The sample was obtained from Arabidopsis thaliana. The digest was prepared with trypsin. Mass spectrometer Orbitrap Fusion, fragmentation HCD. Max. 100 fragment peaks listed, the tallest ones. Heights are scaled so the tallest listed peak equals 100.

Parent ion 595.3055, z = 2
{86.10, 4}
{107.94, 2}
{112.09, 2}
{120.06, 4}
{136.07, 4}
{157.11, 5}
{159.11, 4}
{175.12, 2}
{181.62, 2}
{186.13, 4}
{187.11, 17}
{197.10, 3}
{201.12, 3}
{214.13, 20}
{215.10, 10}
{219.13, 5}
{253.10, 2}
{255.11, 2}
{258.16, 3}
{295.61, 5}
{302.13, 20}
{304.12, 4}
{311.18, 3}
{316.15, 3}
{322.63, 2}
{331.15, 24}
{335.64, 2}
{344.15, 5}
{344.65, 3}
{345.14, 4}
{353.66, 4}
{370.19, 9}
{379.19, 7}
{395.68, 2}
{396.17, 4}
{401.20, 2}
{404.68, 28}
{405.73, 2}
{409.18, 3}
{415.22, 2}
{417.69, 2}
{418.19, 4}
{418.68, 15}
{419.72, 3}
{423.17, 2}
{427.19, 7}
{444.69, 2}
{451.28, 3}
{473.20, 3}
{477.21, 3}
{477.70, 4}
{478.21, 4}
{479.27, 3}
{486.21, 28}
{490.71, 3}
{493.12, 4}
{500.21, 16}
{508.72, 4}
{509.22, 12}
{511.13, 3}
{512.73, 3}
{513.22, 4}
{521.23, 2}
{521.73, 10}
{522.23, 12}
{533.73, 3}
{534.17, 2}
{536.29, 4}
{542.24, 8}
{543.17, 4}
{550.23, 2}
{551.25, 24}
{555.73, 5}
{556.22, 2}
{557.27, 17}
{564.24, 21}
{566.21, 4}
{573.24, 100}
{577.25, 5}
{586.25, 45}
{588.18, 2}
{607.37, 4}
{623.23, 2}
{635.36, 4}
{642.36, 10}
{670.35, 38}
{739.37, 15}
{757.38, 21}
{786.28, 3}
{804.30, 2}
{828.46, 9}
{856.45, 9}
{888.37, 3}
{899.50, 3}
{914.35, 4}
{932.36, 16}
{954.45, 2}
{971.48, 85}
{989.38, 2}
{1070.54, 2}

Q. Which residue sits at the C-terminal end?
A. The residue is threonine (T).

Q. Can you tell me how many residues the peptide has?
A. Length: 11 residues.

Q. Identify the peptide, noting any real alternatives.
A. REAEAISVDVT
Assignment confidence: 0.99
Lower-ranked matches: none in contention

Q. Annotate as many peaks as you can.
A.
86.10	imm. L/I
112.09	imm. R-NH3
120.06	y1
201.12	y2-H2O
219.13	y2
258.16	a2
302.13	SVD internal
316.15	y3-H2O
370.19	b7-H2O²⁺
379.19	b7²⁺
401.20	EAIS internal
415.22	y4-H2O
419.72	b8-H2O²⁺
557.27	b5
642.36	a6
670.35	b6
739.37	b7-H2O
757.38	b7
828.46	a8
856.45	b8
954.45	b9-NH3
971.48	b9
1070.54	b10

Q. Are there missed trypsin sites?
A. The peptide has 1, after R1.

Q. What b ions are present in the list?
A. b5, b6, b7, b8, b9 and b10.

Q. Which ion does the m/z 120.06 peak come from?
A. The peak at m/z 120.06 is the ion y1, which here means the last residue (T), charge 1+.

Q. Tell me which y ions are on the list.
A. y1 and y2.